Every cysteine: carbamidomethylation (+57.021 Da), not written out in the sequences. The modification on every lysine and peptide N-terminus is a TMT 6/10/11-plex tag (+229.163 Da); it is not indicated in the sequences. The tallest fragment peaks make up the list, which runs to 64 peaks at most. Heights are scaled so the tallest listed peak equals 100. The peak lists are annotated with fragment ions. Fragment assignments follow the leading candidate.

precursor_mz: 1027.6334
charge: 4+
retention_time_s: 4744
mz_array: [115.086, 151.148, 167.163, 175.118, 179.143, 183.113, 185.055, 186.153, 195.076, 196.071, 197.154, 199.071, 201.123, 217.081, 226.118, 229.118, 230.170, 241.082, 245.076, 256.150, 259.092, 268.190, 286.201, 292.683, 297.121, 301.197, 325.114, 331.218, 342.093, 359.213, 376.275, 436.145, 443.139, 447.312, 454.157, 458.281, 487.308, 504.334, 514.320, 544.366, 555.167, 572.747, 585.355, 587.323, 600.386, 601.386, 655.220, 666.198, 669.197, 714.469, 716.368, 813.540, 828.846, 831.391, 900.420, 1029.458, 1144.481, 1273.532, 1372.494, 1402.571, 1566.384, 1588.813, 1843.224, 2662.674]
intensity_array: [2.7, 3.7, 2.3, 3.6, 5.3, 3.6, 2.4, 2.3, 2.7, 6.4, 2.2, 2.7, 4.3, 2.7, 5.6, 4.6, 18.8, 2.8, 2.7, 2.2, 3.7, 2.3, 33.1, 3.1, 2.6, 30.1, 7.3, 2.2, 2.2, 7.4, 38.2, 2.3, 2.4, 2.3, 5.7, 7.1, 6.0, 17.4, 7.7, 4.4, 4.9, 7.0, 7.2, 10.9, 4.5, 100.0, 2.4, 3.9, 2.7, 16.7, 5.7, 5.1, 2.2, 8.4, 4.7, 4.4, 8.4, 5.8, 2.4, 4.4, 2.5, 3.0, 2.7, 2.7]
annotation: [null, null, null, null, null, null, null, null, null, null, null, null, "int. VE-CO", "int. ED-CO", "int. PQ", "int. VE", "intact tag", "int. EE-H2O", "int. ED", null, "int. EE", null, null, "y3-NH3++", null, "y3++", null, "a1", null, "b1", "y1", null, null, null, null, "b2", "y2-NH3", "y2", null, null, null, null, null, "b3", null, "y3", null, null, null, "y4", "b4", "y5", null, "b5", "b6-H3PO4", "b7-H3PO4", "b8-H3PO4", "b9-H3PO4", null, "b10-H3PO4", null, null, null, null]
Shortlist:
1. EVEEDS[+79.9663]EDEEM[+15.9949]S[+79.9663]EDEEDDS[+79.9663]S[+79.9663]GEEVVIPQK (high, 98%)
Mods: phosphorylation on S6, oxidation on M11, phosphorylation on S12, phosphorylation on S19 and phosphorylation on S20
Chemical formula: C147[13C]8H245N33[15N]2O84P4S
Explained intensity: 67%
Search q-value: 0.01
Source protein: Nucleolin (NCL, P19338)
Protein positions: 23-51
Observed mass: 4106.504 Da

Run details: The sample under study is from Homo sapiens. Phosphoproteomics of three human biliary tract cancer cell lines treated briefly with the LAT1 inhibitor JPH203 versus untreated controls. Cells were treated for 15 or 30 minutes to find immediate phosphorylation signaling changes. Conditions of this sample: material: biliary tract cancer cells; strain: KKU-100; time: 15 min; extract: Fe(III)-IMAC phosphopeptide enrichment. Protease used: trypsin. Instrument of acquisition: Q Exactive.